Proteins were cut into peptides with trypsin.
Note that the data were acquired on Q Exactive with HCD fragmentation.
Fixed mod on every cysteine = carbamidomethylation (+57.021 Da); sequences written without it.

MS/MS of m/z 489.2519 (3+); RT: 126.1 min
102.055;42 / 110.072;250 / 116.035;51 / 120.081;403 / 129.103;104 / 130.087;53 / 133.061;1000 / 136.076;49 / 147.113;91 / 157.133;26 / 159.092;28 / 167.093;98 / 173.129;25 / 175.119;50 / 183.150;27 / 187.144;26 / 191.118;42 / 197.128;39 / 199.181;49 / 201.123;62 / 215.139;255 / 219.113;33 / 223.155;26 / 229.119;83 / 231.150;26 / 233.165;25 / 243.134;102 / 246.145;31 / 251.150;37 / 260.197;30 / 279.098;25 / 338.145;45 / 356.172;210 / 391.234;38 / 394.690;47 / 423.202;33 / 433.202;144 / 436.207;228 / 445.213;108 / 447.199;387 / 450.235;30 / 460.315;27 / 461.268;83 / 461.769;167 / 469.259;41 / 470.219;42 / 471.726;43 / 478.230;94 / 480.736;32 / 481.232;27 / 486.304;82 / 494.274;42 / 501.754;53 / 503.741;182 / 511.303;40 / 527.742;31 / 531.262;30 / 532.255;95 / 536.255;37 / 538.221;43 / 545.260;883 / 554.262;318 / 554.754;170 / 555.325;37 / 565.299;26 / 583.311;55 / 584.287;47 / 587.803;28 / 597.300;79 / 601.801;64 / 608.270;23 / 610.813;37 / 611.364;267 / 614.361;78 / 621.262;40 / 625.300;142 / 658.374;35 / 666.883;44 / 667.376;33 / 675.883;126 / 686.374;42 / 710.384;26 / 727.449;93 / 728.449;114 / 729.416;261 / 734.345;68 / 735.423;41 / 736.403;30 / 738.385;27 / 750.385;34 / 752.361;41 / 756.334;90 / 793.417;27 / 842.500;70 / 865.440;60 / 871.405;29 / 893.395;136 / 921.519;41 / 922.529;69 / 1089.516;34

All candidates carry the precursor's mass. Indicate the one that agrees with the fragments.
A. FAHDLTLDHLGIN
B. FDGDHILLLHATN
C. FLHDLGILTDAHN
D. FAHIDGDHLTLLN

D, which is FAHIDGDHLTLLN. Totals of matched b and y ions: 6 for A, 2 for B, 1 for C and 12 for D.

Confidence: 99%
Matched peaks: 133.06: y1 | 545.26: b10-H2O^2 | 120.08: immonium F | 447.20: b8^2 | 554.26: b10^2 | 215.14: int LT | 110.07: immonium H | 356.17: b3 | 503.74: b9^2 | 893.40: b8 | 756.33: b7 | 229.12: y2-NH3 | 601.80: b11-H2O^2 | 865.44: y8-NH3 | 116.04: y1-NH3 | 584.29: b5 | 191.12: a2 | 469.26: b4 | 197.13: int LT-H2O | 610.81: b11^2 | 251.15: int HI | 1089.52: b10-H2O | 423.20: int HIDG | 219.11: b2 | 246.15: y2 | 223.16: int HI-CO | 187.14: int LT-CO